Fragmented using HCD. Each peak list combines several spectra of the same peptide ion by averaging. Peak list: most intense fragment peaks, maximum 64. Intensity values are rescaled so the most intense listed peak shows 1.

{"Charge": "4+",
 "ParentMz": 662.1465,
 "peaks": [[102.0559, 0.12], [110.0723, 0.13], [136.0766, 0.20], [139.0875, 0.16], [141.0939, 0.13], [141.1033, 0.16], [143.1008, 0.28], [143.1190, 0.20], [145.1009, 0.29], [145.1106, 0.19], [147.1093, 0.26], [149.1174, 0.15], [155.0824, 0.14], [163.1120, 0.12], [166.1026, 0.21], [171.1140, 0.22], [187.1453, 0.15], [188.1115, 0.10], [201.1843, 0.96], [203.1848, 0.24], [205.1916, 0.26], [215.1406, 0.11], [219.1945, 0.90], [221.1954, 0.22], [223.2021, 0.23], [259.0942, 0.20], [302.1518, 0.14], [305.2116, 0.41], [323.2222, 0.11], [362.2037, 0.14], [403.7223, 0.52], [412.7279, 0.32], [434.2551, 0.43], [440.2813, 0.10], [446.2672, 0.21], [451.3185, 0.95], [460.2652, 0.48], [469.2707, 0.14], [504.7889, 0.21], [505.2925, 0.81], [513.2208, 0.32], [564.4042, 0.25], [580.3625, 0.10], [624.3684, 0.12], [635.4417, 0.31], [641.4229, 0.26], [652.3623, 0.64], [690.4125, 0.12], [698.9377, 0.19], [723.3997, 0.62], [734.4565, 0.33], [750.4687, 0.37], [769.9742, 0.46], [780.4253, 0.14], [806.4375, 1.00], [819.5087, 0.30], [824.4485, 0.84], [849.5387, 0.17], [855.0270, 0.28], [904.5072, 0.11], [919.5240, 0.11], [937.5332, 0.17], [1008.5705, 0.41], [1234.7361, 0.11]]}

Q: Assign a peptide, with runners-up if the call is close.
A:
* (+304.21)-EAFATIAVAADK(+304.21)VDALK(+304.21) (very high)

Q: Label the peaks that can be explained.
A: imm(E) = 102.0559; AV-CO internal = 143.1190; AV internal = 171.1140; TI-CO internal = 187.1453; TI internal = 215.1406; intact tag = 305.2116; b1 = 434.2551; y1 = 451.3185; b2 = 505.2925; y2 = 564.4042; a3 = 624.3684; y3 = 635.4417; y6^2+ = 641.4229; b3 = 652.3623; AADK(+304.21) internal = 690.4125; y7^2+ = 698.9377; b4 = 723.3997; y8^2+ = 734.4565; y4 = 750.4687; y9^2+ = 769.9742; b5-H2O = 806.4375; y10^2+ = 819.5087; b5 = 824.4485; y5 = 849.5387; y11^2+ = 855.0270; b6-H2O = 919.5240; b6 = 937.5332; b7 = 1008.5705